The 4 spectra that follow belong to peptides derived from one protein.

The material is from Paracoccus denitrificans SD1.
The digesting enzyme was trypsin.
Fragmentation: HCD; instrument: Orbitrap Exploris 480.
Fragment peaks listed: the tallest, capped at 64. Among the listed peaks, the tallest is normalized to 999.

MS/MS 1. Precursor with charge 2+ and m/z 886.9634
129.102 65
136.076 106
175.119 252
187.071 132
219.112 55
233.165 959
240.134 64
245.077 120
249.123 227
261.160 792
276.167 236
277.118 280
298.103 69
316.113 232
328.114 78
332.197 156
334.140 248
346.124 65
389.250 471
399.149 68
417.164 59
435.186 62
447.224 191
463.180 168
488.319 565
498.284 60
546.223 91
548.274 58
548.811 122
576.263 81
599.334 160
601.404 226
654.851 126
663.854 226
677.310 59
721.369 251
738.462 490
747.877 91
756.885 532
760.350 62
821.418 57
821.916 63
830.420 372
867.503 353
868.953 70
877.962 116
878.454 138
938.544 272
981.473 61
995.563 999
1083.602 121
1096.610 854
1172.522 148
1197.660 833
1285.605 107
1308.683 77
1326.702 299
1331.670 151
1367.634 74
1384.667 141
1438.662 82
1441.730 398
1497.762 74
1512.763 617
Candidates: {"IFADETTGAEHIVLTR": "99%"}
Fragment ions: 175.12 = y1, 276.17 = y2, 389.25 = y3, 488.32 = y4, 601.40 = y5, 738.46 = y6, 867.50 = y7, 938.54 = y8, 995.56 = y9, 498.28 = y9^2, 1096.61 = y10, 548.81 = y10^2, 1197.66 = y11, 599.33 = y11^2, 1326.70 = y12, 663.85 = y12^2, 1441.73 = y13, 721.37 = y13^2, 1512.76 = y14, 756.89 = y14^2, 830.42 = y15^2, 261.16 = b2, 332.20 = b3, 447.22 = b4, 576.26 = b5, 677.31 = b6, 1172.52 = b11, 1285.61 = b12, 1384.67 = b13, 1497.76 = b14, 1308.68 = y12-H2O, 654.85 = y12-H2O^2, 747.88 = y14-H2O^2, 821.42 = y15-H2O^2, 760.35 = b7-H2O, 233.17 = a2, 548.27 = a5, 877.96 = precursor-H2O^2, 878.45 = precursor-NH3^2, 187.07 = int AD, 219.11 = int FA, 245.08 = int DE, 298.10 = int ADE-H2O, 316.11 = int ADE, 328.11 = int DET-H2O, 334.14 = int FAD, 346.12 = int DET, 417.16 = int ADET, 463.18 = int FADE, 821.92 = y15-H2O^2+i

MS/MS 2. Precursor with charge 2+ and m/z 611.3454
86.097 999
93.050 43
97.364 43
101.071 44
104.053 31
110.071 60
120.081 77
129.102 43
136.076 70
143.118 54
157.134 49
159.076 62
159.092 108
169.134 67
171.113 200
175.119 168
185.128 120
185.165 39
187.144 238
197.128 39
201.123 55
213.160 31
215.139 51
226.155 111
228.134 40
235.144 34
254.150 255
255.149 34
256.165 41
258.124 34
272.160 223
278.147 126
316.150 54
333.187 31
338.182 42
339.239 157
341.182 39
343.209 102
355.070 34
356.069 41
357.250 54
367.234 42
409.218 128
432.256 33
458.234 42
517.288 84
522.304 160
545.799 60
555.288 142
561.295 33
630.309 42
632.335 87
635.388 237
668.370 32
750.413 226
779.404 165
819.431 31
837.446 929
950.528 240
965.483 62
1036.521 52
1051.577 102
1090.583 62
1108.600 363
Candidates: {"IGTISDLIAYR": "99%"}
Fragment ions: 175.12 = y1, 338.18 = y2, 409.22 = y3, 522.30 = y4, 635.39 = y5, 750.41 = y6, 837.45 = y7, 950.53 = y8, 1051.58 = y9, 1108.60 = y10, 171.11 = b2, 272.16 = b3, 819.43 = y7-H2O, 517.29 = y9-H2O^2, 1090.58 = y10-H2O, 545.80 = y10-H2O^2, 254.15 = b3-H2O, 367.23 = b4-H2O, 143.12 = a2, 157.13 = int IA-CO, 159.08 = int GT, 185.13 = int IA, 187.14 = int TI-CO, 197.13 = int TI-H2O, 201.12 = int IS, 215.14 = int TI, 316.15 = int ISD, 86.10 = immonium L/I, 136.08 = immonium Y
Likely also present: VIFHSDKEYPSQLLDLPDAPR (4+, m/z 610.82): 213.16 = b2, 343.21 = y3, 458.23 = y4, 555.29 = y5, 668.37 = y6

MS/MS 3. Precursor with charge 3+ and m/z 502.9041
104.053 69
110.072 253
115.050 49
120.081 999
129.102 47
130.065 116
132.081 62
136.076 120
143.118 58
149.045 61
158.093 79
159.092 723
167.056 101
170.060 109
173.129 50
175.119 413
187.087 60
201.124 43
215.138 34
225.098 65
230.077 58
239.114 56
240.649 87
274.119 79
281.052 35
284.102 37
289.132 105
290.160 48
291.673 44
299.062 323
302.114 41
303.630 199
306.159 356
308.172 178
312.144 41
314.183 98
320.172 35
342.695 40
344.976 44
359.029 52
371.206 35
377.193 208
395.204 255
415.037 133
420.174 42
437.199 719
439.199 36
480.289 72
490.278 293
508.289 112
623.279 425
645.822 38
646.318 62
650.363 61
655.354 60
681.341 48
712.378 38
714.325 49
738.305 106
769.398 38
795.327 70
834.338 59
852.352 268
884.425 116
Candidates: {"AVHSIFGGDWMMR": "99%"}
Fragment ions: 175.12 = y1, 306.16 = y2, 437.20 = y3, 623.28 = y4, 312.14 = y4^2, 738.31 = y5, 795.33 = y6, 852.35 = y7, 308.17 = b3, 395.20 = b4, 508.29 = b5, 655.35 = b6, 712.38 = b7, 769.40 = b8, 884.43 = b9, 158.09 = y1-NH3, 289.13 = y2-NH3, 420.17 = y3-NH3, 303.63 = y4-NH3^2, 834.34 = y7-H2O, 290.16 = b3-H2O, 377.19 = b4-H2O, 490.28 = b5-H2O, 143.12 = a2, 480.29 = a5, 115.05 = int GG, 173.13 = int SI-CO, 201.12 = int SI, 225.10 = int HS, 230.08 = int GGD, 274.12 = int DW-CO, 302.11 = int DW, 104.05 = immonium M, 110.07 = immonium H, 120.08 = immonium F, 159.09 = immonium W

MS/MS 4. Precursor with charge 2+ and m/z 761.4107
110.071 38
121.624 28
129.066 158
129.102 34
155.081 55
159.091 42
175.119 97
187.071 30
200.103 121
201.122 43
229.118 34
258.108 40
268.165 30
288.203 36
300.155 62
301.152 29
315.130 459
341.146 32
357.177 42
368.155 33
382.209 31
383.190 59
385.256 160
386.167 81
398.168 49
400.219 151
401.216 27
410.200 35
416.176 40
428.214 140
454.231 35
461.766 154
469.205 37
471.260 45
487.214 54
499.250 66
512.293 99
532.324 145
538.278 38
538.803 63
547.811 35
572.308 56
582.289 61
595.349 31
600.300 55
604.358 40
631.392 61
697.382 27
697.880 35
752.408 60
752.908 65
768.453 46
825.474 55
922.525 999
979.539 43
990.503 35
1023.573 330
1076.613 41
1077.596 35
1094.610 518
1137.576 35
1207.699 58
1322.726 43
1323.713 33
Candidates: {"GAADIATPGHVFPLR": "99%"}
Fragment ions: 175.12 = y1, 288.20 = y2, 385.26 = y3, 532.32 = y4, 631.39 = y5, 768.45 = y6, 825.47 = y7, 922.53 = y8, 461.77 = y8^2, 1023.57 = y9, 512.29 = y9^2, 1094.61 = y10, 547.81 = y10^2, 1207.70 = y11, 604.36 = y11^2, 1322.73 = y12, 697.38 = y13^2, 129.07 = b2, 200.10 = b3, 315.13 = b4, 428.21 = b5, 499.25 = b6, 600.30 = b7, 990.50 = b11, 1137.58 = b12, 538.80 = y10-H2O^2, 595.35 = y11-H2O^2, 410.20 = b5-H2O, 582.29 = b7-H2O, 400.22 = a5, 471.26 = a6, 572.31 = a7, 752.41 = precursor-H2O^2, 155.08 = int PG, 187.07 = int AD, 201.12 = int DI-CO, 229.12 = int DI, 258.11 = int AAD, 300.16 = int ADI, 538.28 = int PGHVF, 110.07 = immonium H, 697.88 = y13^2+i, 752.91 = precursor-H2O^2+i

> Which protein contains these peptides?
3,4-dihydroxy-2-butanone 4-phosphate synthase (ribB, A1B2B1).

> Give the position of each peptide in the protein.
GAADIATPGHVFPLR (131-145), IGTISDLIAYR (203-213), AVHSIFGGDWMMR (227-239), IFADETTGAEHIVLTR (240-255).

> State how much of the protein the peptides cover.
Sequence coverage: 55/372 residues, 15%.